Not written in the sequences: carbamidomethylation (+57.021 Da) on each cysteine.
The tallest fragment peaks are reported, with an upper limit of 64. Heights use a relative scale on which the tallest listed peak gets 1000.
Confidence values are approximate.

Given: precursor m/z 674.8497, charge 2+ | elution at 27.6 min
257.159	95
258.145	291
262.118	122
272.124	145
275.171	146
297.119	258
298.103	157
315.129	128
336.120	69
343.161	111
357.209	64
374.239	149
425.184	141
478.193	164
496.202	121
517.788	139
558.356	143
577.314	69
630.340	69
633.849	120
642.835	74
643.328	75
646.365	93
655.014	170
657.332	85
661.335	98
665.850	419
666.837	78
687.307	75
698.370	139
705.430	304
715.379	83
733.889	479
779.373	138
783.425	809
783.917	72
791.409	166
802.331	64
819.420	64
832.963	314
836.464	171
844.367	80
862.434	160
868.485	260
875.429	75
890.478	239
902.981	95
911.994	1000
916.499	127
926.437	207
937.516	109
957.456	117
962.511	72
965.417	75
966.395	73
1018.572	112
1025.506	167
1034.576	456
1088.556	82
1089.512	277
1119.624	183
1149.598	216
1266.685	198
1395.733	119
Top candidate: QADPTMFALVQK (0.99)
Modifications: none; Theoretical neutral mass: 1347.6857 Da; Precursor error: -0.6 ppm; Matched intensity: 33%; Bond coverage: 8 of 11; Protein match: Oxidoreductase, FAD-binding (MXAN_6357, Q1CYP2); Position in protein: 405-416; Protein's organism: Myxococcus xanthus; Observed mass: 1347.685 Da; Order taken from the database: Q1-A2, A8-L9, Q11-K12
Ions assigned:
275.171	y(2)
374.239	y(3)
558.356	y(5)
705.430	y(6)
836.464	y(7)
937.516	y(8)
1034.576	y(9)
517.788	y(9)++
1149.598	y(10)
315.129	b(3)
257.159	y(2)-H2O
258.145	y(2)-NH3
357.209	y(3)-NH3
297.119	b(3)-H2O
298.103	b(3)-NH3
496.202	b(5)-NH3
844.367	b(8)-H2O
957.456	b(9)-H2O
665.850	prec-H2O++
661.335	internal-PTMFAL
Further peaks fit a co-eluting peptide: TTSAVVAEFTKVDVETVTK (3+, m/z 675.70): y(5) 577.314, b(7) 630.340, y(7) 791.409, y(8) 890.478, y(9) 1018.572, y(10) 1119.624, y(11) 1266.685, y(12) 1395.733

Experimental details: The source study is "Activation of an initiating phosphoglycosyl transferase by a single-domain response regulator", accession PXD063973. The biological material was derived from Myxococcus xanthus DK 1622. Sample details: strain: DK1622 background; material: cells. The proteins were cleaved with trypsin. The instrument in this experiment was Orbitrap Exploris 480; ions were fragmented by HCD.